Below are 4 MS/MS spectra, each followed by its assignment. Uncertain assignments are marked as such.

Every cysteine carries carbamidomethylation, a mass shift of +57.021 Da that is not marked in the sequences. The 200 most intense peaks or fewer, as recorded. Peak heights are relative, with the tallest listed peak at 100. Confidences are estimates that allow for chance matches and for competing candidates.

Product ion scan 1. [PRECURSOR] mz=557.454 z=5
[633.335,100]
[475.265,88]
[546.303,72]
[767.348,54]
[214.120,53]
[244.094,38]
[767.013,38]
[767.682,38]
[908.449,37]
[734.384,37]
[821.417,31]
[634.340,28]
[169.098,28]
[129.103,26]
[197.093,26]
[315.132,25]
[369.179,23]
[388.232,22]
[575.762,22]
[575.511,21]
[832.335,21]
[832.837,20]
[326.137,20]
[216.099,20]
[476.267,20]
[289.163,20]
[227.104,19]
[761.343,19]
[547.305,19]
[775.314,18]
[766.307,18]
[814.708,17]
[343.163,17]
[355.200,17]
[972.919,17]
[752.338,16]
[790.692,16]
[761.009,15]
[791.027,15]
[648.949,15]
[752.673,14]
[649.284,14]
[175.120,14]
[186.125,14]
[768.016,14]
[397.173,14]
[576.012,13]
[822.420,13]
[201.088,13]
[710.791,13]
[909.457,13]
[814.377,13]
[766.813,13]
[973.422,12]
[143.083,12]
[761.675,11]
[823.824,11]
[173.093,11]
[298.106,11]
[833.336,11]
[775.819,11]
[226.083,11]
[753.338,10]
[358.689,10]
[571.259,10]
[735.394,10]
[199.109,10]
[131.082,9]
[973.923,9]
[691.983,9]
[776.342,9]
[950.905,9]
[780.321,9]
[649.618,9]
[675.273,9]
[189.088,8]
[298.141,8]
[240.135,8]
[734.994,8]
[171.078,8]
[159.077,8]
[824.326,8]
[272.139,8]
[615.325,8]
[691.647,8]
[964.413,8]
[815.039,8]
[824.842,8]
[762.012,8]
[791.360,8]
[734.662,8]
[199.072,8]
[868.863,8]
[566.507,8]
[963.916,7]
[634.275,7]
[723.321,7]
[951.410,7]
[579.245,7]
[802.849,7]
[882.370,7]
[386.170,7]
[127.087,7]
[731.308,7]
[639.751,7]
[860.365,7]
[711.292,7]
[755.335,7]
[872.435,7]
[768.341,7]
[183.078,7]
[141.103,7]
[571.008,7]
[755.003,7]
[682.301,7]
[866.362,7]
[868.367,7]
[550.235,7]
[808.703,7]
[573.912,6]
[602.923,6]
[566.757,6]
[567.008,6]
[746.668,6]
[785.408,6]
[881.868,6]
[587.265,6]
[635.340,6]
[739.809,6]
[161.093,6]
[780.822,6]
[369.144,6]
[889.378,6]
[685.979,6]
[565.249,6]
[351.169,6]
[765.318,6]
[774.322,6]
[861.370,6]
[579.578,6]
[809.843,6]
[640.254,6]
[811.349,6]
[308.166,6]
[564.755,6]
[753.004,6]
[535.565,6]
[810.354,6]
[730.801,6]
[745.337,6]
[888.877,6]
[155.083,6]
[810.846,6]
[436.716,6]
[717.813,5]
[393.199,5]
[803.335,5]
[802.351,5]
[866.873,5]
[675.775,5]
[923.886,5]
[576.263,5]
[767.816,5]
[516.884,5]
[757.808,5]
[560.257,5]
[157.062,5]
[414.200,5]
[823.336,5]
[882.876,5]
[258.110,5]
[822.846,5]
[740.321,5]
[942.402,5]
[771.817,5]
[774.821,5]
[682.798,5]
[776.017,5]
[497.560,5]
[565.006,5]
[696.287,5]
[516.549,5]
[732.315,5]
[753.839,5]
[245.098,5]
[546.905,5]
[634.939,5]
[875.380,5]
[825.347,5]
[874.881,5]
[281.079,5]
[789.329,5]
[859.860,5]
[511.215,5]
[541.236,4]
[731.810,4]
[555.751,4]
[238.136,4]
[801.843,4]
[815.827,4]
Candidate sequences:
  VNEAAPEKPQDDSGTAGGISSTSASVNR + a calcium ion in place of two protons (+37.947 Da) (site open) - probable, 90%
Peak identities:
y1: 175.120
y2: 289.163
y3: 388.232
y4: 475.265
y4^2+: 238.136
y5: 546.303
y6: 633.335
y7: 734.384
y8: 821.417
y9: 908.449
y17^2+: 802.849
y18^2+: 860.365
y20^2+: 972.919
y21^3+: 691.647
y22^3+: 734.662
y23^3+: 767.013
y24^3+: 790.692
y25^3+: 814.377
b2: 214.120
b3: 343.163
b4: 414.200
b15^2+: 789.329
b16^2+: 824.842
b18^2+: 881.868
y2-17: 272.139
y6-18: 615.325
y6-18^2+: 308.166
y7-18^2+: 358.689
y20-18^2+: 963.916
b2-17: 197.093
b3-17: 326.137
b4-17: 397.173
b15-18^2+: 780.321
a2: 186.125
int GT-28: 131.082
int AP-28: 141.103
int AA: 143.083
int TA-18: 155.083
int GT: 159.077
int ST-28: 161.093
int AP: 169.098
int ST-18: 171.078
int TA: 173.093
int EA-18: 183.078
int ST: 189.088
int PE-28: 199.109
int EA: 201.088
int NE-28: 216.099
int NE-18: 226.083
int PE: 227.104
int AAP: 240.135
int NE: 244.094
int APE: 298.141
int NEA: 315.132
int PEK: 355.200
int EAAP: 369.179
int NEAA: 386.170
int NE isotope: 245.098
y4 isotope: 476.267
y5 isotope: 547.305
y6 isotope: 634.340
y6 2nd isotope: 635.340
y21^3+ isotope: 691.983
y22^3+ isotope: 734.994
y7 isotope: 735.394
y23^3+ isotope: 767.348
y23^3+ 2nd isotope: 767.682
y23^3+ 3rd isotope: 768.016
b15-18^2+ isotope: 780.822
y24^3+ isotope: 791.027
y24^3+ 2nd isotope: 791.360
y25^3+ isotope: 814.708
y25^3+ 2nd isotope: 815.039
y8 isotope: 822.420
b16^2+ isotope: 825.347
b18^2+ isotope: 882.370
b18^2+ 2nd isotope: 882.876
y9 isotope: 909.457
y20-18^2+ isotope: 964.413
y20^2+ isotope: 973.422
y20^2+ 2nd isotope: 973.923

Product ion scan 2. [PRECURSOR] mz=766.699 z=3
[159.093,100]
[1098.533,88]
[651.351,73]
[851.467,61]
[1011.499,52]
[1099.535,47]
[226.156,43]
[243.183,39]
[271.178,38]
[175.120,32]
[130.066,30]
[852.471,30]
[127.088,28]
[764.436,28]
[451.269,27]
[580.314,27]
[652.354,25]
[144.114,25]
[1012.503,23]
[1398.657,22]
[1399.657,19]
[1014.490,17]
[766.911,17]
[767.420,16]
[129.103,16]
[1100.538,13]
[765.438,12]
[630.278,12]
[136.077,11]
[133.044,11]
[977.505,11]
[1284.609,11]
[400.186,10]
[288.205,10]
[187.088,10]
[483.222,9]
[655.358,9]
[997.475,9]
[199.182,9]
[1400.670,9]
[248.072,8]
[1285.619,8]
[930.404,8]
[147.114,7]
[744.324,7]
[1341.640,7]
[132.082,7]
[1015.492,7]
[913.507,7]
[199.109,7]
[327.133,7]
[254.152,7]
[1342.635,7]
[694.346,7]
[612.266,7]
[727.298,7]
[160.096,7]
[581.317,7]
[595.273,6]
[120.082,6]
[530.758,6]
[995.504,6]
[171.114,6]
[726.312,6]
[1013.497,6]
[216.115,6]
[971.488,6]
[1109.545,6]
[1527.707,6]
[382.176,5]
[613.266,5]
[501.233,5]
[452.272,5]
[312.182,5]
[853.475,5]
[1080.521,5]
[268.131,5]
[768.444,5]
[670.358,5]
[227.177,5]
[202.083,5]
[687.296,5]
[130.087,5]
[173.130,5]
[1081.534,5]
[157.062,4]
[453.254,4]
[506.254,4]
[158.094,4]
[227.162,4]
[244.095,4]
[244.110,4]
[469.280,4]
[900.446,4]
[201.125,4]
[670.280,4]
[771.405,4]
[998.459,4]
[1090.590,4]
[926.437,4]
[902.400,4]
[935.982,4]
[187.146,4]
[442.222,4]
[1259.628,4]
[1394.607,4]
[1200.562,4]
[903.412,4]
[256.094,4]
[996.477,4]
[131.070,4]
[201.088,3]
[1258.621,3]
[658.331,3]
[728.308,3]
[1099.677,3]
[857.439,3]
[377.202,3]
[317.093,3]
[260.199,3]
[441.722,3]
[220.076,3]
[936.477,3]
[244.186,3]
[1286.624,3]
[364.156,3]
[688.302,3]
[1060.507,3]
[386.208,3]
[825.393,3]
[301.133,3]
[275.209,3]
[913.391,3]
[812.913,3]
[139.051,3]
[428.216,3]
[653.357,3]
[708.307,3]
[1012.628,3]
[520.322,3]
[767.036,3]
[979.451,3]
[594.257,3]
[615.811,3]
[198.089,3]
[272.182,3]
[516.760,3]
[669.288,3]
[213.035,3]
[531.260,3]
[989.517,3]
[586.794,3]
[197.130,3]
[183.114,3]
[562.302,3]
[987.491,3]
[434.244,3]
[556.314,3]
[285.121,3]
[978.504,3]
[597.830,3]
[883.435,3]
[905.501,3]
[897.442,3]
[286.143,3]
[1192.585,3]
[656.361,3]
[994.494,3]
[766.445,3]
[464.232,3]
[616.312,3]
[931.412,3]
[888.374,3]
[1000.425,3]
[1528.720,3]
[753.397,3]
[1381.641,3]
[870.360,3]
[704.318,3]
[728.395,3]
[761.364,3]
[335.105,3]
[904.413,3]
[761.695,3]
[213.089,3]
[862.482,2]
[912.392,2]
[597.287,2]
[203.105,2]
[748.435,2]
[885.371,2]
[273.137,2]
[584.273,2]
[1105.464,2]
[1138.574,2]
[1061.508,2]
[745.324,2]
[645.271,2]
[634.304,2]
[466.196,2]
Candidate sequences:
  (+43.01)-KVPTSNTEGGWSCSLAEYIR - uncertain, 40%
  K(+43.01)VPTSNTEGGWSCSLAEYIR - outside chance, 20%
Peak identities (top candidate):
y1: 175.120
y2: 288.205
y3: 451.269
y4: 580.314
y5: 651.351
y6: 764.436
y7: 851.467
y8: 1011.499
y8^2+: 506.254
y9: 1098.533
y10: 1284.609
y11: 1341.640
y12: 1398.657
y13: 1527.707
b2: 271.178
b4: 469.280
b5: 556.314
b6: 670.358
b7: 771.405
b7^2+: 386.208
b8: 900.446
b10: 1014.490
b11: 1200.562
y1-17: 158.094
y3-17: 434.244
y4-18: 562.302
y9-18: 1080.521
y12-17: 1381.641
b2-17: 254.152
b2-18^2+: 127.088
b7-18: 753.397
b7-18^2+: 377.202
b8-18^2+: 441.722
b10-18: 996.477
a1: 144.114
a2: 243.183
int PT-28: 171.114
int SL-28: 173.130
int SL-18: 183.114
int VP: 197.130
int PT: 199.109
int AE: 201.088
int SL: 201.125
int SN: 202.083
int GW-28: 216.115
int SC-28: 220.076
int EGG: 244.095
int GW: 244.110
int SC: 248.072
int PTS-18: 268.131
int PTS: 286.143
int GGW: 301.133
int SCS-18: 317.093
int SCS: 335.105
int AEY: 364.156
int PTSN: 400.186
int PTSNT: 501.233
int PTSNTE: 630.278
imm(C(cam)): 133.044
imm(Y): 136.077
imm(W): 159.093
imm(W) isotope: 160.096
a2 isotope: 244.186
b2 isotope: 272.182
b8-18^2+ isotope: 442.222
y3 isotope: 452.272
y4 isotope: 581.317
y5 isotope: 652.354
y5 2nd isotope: 653.357
y6 isotope: 765.438
y6 2nd isotope: 766.445
y7 isotope: 852.471
y7 2nd isotope: 853.475
y8 isotope: 1012.503
b10 isotope: 1015.492
y9-18 isotope: 1081.534
y9 isotope: 1099.535
y9 2nd isotope: 1100.538
y10 isotope: 1285.619
y10 2nd isotope: 1286.624
y11 isotope: 1342.635
y12 isotope: 1399.657
y12 2nd isotope: 1400.670
y13 isotope: 1528.720

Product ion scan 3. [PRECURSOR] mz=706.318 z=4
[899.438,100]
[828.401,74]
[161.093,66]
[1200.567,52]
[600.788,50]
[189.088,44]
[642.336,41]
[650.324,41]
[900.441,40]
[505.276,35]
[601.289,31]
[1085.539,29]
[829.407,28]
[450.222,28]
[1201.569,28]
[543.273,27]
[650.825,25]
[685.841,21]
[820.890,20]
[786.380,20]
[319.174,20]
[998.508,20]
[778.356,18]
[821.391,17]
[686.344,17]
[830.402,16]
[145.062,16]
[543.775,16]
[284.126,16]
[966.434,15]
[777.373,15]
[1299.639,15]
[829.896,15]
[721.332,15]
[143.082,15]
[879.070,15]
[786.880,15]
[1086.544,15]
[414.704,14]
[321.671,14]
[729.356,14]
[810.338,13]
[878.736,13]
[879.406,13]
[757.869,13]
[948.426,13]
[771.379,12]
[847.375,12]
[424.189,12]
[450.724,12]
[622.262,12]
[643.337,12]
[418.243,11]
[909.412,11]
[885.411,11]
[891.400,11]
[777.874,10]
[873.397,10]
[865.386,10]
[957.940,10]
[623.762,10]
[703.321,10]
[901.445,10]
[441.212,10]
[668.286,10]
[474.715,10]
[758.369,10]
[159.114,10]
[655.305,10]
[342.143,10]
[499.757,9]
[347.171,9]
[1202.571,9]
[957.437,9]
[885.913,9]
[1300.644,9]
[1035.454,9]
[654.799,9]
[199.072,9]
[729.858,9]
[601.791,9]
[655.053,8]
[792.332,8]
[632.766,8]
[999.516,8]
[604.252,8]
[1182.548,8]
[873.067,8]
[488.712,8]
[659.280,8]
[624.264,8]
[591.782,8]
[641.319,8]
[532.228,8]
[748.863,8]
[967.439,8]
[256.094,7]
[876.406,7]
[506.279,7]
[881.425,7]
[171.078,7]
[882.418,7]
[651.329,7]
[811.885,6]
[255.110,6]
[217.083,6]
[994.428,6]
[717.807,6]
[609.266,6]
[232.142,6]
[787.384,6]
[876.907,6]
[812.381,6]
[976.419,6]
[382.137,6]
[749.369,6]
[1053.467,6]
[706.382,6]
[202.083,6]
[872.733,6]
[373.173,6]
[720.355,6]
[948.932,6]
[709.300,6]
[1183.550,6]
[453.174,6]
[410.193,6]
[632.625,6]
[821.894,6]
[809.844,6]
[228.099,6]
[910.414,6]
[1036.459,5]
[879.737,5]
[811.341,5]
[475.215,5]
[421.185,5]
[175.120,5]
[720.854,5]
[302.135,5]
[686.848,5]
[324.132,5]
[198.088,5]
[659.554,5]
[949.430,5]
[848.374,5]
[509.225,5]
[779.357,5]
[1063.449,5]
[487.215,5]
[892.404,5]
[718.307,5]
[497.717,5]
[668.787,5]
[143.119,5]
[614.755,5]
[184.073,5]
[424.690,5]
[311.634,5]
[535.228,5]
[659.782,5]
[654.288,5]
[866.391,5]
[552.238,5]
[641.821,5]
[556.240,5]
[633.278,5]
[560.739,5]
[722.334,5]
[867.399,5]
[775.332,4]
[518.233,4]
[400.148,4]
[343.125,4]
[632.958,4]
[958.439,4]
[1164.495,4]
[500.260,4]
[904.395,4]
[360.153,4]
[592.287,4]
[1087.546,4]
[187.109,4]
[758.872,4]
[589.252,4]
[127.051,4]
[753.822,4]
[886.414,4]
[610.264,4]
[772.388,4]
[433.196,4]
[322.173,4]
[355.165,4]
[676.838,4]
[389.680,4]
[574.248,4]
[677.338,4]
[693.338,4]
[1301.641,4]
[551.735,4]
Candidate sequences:
  TSPADHGGSVGSES(-18.01)GGSAVDSVAGEHSVSGR - uncertain, 40%
  TSPADHGGSVGSE(-18.01)SGGSAVDSVAGEHSVSGR - outside chance, 35%
  TSPADHGGSVGSESGGS(-18.01)AVDSVAGEHSVSGR - outside chance, 15%
Peak identities (top candidate):
y1: 175.120
y2: 232.142
y3: 319.174
y4: 418.243
y5: 505.276
y6: 642.336
y6^2+: 321.671
y7: 771.379
y8: 828.401
y8^2+: 414.704
y9: 899.438
y9^2+: 450.222
y10: 998.508
y10^2+: 499.757
y11: 1085.539
y11^2+: 543.273
y12: 1200.567
y12^2+: 600.788
y13: 1299.639
y13^2+: 650.324
y14^2+: 685.841
y15^2+: 729.356
y16^2+: 757.869
y17^2+: 786.380
y18^2+: 820.890
y19^2+: 885.411
y21^2+: 957.437
y29^3+: 878.736
b2: 189.088
b6: 609.266
b9: 810.338
b10: 909.412
b11: 966.434
b12: 1053.467
y9-18: 881.425
y9-17: 882.418
y12-18: 1182.548
y12-18^2+: 591.782
y13-18^2+: 641.319
y14-18^2+: 676.838
y15-18^2+: 720.355
y16-18^2+: 748.863
y17-18^2+: 777.373
y18-18^2+: 811.885
y19-18^2+: 876.406
b2-18: 171.078
b9-18: 792.332
b10-18: 891.400
b11-18: 948.426
b11-18^2+: 474.715
b12-18: 1035.454
b12-18^2+: 518.233
b13-18: 1164.495
b17-18^2+: 717.807
a2: 161.093
int S(-18.01)G: 127.051
int GS: 145.062
int SV-28: 159.114
int S(-18.01)GG: 184.073
int SV: 187.109
int ES(-18.01): 199.072
int GGS: 202.083
int SE: 217.083
int ES(-18.01)G: 256.094
int PAD: 284.126
int VDS: 302.135
int ADH: 324.132
int GSES(-18.01): 343.125
int VGSE: 373.173
int PADH: 421.185
int PADHGG: 535.228
y6^2+ isotope: 322.173
y9^2+ isotope: 450.724
b11-18^2+ isotope: 475.215
y10^2+ isotope: 500.260
y5 isotope: 506.279
y11^2+ isotope: 543.775
y12-18^2+ isotope: 592.287
y12^2+ isotope: 601.289
y12^2+ 2nd isotope: 601.791
b6 isotope: 610.264
y13-18^2+ isotope: 641.821
y6 isotope: 643.337
y13^2+ isotope: 650.825
y13^2+ 2nd isotope: 651.329
y14-18^2+ isotope: 677.338
y14^2+ isotope: 686.344
y14^2+ 2nd isotope: 686.848
b17-18^2+ isotope: 718.307
y15-18^2+ isotope: 720.854
y15^2+ isotope: 729.858
y16-18^2+ isotope: 749.369
y16^2+ isotope: 758.369
y16^2+ 2nd isotope: 758.872
y7 isotope: 772.388
y17-18^2+ isotope: 777.874
y17^2+ isotope: 786.880
y17^2+ 2nd isotope: 787.384
b9 isotope: 811.341
y18-18^2+ isotope: 812.381
y18^2+ isotope: 821.391
y18^2+ 2nd isotope: 821.894
y8 isotope: 829.407
y19-18^2+ isotope: 876.907
y29^3+ isotope: 879.070
y29^3+ 2nd isotope: 879.406
y29^3+ 3rd isotope: 879.737
y19^2+ isotope: 885.913
y19^2+ 2nd isotope: 886.414
b10-18 isotope: 892.404
y9 isotope: 900.441
y9 2nd isotope: 901.445
b10 isotope: 910.414
b11-18 isotope: 949.430
y21^2+ isotope: 957.940
y21^2+ 2nd isotope: 958.439
b11 isotope: 967.439
y10 isotope: 999.516
b12-18 isotope: 1036.459
y11 isotope: 1086.544
y11 2nd isotope: 1087.546
y12-18 isotope: 1183.550
y12 isotope: 1201.569
y12 2nd isotope: 1202.571
y13 isotope: 1300.644
y13 2nd isotope: 1301.641

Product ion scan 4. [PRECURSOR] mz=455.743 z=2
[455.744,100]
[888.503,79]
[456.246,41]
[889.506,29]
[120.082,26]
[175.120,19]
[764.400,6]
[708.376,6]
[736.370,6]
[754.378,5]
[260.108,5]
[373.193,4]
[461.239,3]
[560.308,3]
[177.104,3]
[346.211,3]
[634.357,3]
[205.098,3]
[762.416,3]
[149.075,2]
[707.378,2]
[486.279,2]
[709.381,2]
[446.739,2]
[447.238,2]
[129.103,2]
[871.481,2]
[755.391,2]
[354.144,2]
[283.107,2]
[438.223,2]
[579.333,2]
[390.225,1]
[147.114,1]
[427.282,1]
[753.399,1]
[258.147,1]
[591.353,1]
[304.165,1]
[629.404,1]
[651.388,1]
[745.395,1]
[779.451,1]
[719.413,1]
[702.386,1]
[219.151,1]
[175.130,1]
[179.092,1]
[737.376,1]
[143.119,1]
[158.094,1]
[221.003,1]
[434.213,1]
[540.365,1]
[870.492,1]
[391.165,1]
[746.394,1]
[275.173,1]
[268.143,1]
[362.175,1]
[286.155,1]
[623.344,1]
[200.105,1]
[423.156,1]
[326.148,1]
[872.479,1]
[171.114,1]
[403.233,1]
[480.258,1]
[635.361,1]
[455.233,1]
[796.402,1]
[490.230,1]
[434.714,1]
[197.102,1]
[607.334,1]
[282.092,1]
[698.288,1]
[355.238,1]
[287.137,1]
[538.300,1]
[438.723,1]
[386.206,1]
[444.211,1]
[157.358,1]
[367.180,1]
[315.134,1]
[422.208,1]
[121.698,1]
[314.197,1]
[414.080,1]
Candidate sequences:
  MQILVER plus a sodium ion in place of a proton (+21.982 Da), site not determined - probable, 90%
Peak identities:
y1: 175.120
y2: 326.148
y4: 538.300
y5: 651.388
y6: 779.451
y6^2+: 390.225
b2: 260.108
b3: 373.193
b4: 486.279
b6: 736.370
y1-17: 158.094
y5-17: 634.357
y6-17: 762.416
a6: 708.376
prec-18^2+: 446.739
prec^2+: 455.744
int QIL: 355.238
prec-18^2+ isotope: 447.238
prec^2+ isotope: 456.246
y5-17 isotope: 635.361
a6 isotope: 709.381
b6 isotope: 737.376

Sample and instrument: Digestion of the proteins employed trypsin. Instrument used: Orbitrap Exploris 480. Fragmentation used: HCD.